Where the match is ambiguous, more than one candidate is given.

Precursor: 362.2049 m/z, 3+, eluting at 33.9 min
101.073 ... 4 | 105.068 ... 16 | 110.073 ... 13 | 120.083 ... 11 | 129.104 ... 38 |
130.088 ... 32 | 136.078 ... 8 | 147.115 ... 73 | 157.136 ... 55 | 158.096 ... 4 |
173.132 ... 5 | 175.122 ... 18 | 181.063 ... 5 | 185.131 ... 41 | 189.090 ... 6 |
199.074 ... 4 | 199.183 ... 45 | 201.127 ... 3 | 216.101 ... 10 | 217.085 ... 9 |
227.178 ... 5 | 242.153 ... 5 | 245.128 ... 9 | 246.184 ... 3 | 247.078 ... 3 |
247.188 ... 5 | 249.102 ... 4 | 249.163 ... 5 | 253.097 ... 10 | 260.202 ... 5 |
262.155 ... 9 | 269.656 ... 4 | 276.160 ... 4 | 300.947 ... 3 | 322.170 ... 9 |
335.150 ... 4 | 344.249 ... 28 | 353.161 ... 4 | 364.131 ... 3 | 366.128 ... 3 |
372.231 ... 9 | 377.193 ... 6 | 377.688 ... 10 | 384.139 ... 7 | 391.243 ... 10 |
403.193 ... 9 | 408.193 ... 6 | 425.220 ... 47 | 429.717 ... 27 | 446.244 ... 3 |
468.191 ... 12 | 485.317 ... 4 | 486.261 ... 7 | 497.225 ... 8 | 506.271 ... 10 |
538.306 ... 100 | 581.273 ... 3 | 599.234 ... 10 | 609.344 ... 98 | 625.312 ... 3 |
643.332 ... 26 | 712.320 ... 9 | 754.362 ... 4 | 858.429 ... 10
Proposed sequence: LISQHDMLK (firm, 99%)
Mods: none; Molecular formula: C47H81N13O14S; Backbone bonds with an ion: 7 of 8; Order not fixed by the main ion series: S3-Q4
Identified fragments: 147.115 -> y(1) | 260.202 -> y(2) | 391.243 -> y(3) | 506.271 -> y(4) | 643.332 -> y(5) | 322.170 -> y(5)^2 | 858.429 -> y(7) | 429.717 -> y(7)^2 | 486.261 -> y(8)^2 | 227.178 -> b(2) | 129.104 -> y(1)-H2O | 130.088 -> y(1)-NH3 | 245.128 -> y(4)-NH3^2 | 754.362 -> y(6)-NH3 | 377.193 -> y(6)-H2O^2 | 377.688 -> y(6)-NH3^2 | 199.183 -> a(2) | 335.150 -> internal SQH-H2O | 353.161 -> internal SQH | 384.139 -> internal HDM | 468.191 -> internal SQHD | 497.225 -> internal HDML | 101.073 -> imm. Q | 110.073 -> imm. H

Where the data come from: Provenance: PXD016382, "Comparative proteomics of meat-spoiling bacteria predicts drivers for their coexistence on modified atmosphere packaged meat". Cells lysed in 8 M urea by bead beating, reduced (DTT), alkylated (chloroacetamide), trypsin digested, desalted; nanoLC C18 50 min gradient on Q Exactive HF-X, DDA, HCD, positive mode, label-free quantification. Experimental condition: material: bacterial cells; medium: meat simulation medium; time: exponential growth phase. The proteins were cleaved with trypsin. For these measurements the instrument was Q Exactive HF-X and fragmentation was done by HCD.